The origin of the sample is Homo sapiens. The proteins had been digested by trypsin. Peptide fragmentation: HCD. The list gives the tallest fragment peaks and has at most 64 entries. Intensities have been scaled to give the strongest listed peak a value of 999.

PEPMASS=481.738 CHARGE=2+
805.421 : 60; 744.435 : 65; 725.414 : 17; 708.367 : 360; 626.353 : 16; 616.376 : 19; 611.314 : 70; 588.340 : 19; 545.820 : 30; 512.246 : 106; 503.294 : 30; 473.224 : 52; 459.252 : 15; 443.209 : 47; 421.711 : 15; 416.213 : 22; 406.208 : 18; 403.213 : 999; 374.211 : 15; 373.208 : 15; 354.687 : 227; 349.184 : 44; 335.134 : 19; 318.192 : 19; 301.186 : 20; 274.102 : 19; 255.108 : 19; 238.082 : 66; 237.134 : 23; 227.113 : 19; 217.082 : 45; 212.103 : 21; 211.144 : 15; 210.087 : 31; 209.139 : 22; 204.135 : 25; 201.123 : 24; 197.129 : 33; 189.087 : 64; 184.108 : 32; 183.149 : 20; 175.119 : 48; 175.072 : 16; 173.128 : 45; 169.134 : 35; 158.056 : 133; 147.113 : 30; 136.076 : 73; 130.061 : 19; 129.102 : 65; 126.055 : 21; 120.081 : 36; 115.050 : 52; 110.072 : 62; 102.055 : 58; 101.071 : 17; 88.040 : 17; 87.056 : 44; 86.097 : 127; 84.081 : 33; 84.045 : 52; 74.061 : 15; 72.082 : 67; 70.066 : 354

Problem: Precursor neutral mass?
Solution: From (m/z − 1.00728) × 2 we get 961.461 Da.

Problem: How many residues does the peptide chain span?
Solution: The peptide has 8 residues.

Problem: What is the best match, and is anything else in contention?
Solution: [+43.0058]-NPPVYSSR
Confidence: 99%

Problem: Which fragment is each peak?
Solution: 175.119 [y(1)], 349.184 [y(3)], 512.246 [y(4)], 611.314 [y(5)], 708.367 [y(6)], 354.687 [y(6)^2+], 805.421 [y(7)], 403.213 [y(7)^2+], 158.056 [b(1)], 255.108 [b(2)], 238.082 [b(2)-NH3], 335.134 [b(3)-NH3], 130.061 [a(1)], 227.113 [a(2)], 473.224 [parent-NH3^2+], 169.134 [int PV-CO], 175.072 [int SS], 197.129 [int PV], 70.066 [P immonium], 72.082 [V immonium], 87.056 [N immonium], 136.076 [Y immonium]

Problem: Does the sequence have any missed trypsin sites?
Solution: There are none.

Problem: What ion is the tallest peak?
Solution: m/z 403.213, ion y(7)^2+, the last 7 residues (PPVYSSR), charge 2+.

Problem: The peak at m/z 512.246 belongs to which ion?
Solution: The m/z 512.246 peak is y(4), meaning the last 4 residues (YSSR), charge 1+.

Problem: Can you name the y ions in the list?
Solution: y1, y3, y4, y5, y6 and y7.